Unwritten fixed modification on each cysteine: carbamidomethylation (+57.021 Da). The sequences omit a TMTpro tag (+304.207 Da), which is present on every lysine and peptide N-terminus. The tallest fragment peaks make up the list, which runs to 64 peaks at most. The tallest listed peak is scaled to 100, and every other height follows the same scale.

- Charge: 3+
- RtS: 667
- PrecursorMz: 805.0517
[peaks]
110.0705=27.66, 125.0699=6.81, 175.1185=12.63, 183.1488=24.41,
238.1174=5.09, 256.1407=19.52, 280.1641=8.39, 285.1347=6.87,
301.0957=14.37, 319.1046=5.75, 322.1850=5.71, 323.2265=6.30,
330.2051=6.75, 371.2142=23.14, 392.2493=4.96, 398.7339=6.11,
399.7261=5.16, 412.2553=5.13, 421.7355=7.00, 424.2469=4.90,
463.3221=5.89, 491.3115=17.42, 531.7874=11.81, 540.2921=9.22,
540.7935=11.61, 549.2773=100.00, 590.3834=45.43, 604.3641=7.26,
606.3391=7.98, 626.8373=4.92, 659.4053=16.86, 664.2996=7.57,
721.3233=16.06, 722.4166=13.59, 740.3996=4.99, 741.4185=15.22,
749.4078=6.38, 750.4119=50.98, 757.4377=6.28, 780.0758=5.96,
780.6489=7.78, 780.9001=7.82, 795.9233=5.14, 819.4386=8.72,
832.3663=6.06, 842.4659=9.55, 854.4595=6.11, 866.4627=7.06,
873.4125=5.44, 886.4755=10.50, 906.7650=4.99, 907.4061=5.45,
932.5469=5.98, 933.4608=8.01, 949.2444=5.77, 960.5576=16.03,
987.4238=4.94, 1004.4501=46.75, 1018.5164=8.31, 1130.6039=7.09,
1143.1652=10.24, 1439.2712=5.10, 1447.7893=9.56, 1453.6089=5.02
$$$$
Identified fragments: y1 +R at 175.1185; y4 +PNY at 549.2773; y5 +D at 664.2996; y6 +G at 721.3233; y7 +W at 907.4061; y8 +P at 1004.4501; y12 at 1453.6089; y14^2 +PI at 832.3663; b1 +S at 392.2493; b2 +V at 491.3115; b3 +V at 590.3834; b4 +C at 750.4119; b6 +PI at 960.5576; y8-NH3 at 987.4238; a2 at 463.3221; a4 at 722.4166; a6 at 932.5469; internal CAS-H2O at 301.0957; internal CAS at 319.1046
Candidates, best first:
* SVVCPICASMPWGDPNYR, probability 99%
Mods: only the fixed ones
Elemental formula: C99[13C]7H162N26[15N]2O30S3
Monoisotopic mass: 2412.1349 Da
Error: -0.7 ppm
Matched intensity: 49%
Cleavages seen: 11 of 17
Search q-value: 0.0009
Residues whose order the peaks leave open: P5-I6, C7-M10, P15-Y17

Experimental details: Sample species: Homo sapiens. Recorded for this sample: run type: fraction series; material: spinal cord tissue; extract: high-pH reversed-phase peptide fraction; fraction: 05. The digesting enzyme was trypsin. Mass spectrometer Orbitrap Astral, fragmentation HCD.